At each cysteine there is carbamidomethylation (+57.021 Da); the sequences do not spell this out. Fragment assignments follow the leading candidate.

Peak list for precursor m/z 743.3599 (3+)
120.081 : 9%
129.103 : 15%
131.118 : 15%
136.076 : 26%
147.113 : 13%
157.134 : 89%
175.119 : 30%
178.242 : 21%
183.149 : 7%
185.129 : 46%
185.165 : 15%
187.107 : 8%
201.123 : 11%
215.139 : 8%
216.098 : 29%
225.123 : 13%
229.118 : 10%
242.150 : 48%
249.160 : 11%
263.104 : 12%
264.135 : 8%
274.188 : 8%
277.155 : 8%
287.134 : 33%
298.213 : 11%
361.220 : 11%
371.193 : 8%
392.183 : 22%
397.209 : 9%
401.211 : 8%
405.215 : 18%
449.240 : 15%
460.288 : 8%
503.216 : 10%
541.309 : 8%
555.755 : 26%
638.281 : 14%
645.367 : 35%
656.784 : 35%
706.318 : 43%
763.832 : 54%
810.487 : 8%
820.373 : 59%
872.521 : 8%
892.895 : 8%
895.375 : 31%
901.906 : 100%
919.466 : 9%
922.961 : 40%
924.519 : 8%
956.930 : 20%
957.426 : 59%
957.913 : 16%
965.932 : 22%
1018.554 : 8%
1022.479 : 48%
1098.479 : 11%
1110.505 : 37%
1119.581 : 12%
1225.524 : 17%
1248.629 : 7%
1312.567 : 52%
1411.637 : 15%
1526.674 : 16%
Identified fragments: -
Interpretation: not identified
Measured neutral mass: 2227.058 Da

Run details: Species of origin: Moorella thermoacetica ATCC 39073. Experimental condition: strain: ATCC 39073. Protease for the digest: trypsin. The instrument was Orbitrap Fusion Lumos, and the fragmentation method was HCD.